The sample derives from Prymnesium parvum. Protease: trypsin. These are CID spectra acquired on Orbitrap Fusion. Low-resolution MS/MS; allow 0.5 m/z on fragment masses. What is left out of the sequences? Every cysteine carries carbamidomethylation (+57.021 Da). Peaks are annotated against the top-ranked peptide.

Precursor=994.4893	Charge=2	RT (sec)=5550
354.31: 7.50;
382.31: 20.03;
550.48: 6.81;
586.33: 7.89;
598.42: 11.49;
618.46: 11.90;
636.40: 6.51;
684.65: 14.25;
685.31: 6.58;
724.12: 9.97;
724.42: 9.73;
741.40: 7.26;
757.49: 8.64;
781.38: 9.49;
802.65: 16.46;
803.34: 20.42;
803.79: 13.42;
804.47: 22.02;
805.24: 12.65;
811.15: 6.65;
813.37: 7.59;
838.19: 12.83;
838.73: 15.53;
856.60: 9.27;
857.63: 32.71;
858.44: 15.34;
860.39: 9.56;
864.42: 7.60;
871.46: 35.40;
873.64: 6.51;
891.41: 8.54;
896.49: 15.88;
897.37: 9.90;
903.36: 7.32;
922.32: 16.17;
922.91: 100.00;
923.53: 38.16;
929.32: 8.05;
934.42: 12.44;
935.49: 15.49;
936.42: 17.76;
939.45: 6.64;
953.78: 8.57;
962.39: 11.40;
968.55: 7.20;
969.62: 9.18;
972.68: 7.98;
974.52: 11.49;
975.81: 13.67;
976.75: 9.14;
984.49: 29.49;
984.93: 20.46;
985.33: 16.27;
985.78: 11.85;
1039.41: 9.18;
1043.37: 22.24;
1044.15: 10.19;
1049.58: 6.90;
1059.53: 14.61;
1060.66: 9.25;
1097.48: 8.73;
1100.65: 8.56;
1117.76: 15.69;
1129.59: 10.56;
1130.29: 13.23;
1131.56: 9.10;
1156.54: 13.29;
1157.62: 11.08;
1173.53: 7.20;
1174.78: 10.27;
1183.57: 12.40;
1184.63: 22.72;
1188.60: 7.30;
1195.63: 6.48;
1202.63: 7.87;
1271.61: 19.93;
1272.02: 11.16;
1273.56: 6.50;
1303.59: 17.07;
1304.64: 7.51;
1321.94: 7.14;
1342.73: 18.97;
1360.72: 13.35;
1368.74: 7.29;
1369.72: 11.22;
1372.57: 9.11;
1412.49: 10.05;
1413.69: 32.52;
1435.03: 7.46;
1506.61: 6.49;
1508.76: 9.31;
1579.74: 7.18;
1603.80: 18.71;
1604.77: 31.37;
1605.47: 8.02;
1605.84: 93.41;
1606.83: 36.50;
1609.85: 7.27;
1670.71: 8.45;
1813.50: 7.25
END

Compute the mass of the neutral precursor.
1986.964 Da; that is (m/z − 1.00728) times 2.

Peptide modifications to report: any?
Yes. Modification(s): oxidation on M1 and oxidation on M16.

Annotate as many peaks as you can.
618.46 (a6); 636.40 (y12^2); 724.42 (y7); 804.47 (b8); 864.42 (y17^2); 871.46 (y8); 891.41 (b9); 984.49 (y9); 1097.48 (y10); 1100.65 (b11-NH3); 1117.76 (b11); 1184.63 (y11); 1271.61 (y12); 1342.73 (y13); 1413.69 (y14)

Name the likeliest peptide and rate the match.
- M(+15.99)LSNLAASSIIFTNSM(+15.99)AGK - 99%

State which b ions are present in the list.
b8, b9 and b11.

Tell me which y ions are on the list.
y7, y8, y9, y10, y11, y12, y13, y14 and y17.

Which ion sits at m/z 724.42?
The signal at m/z 724.42 is annotated y7: the last 7 residues (TNSMAGK), charge 1+.

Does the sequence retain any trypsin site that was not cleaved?
None were missed.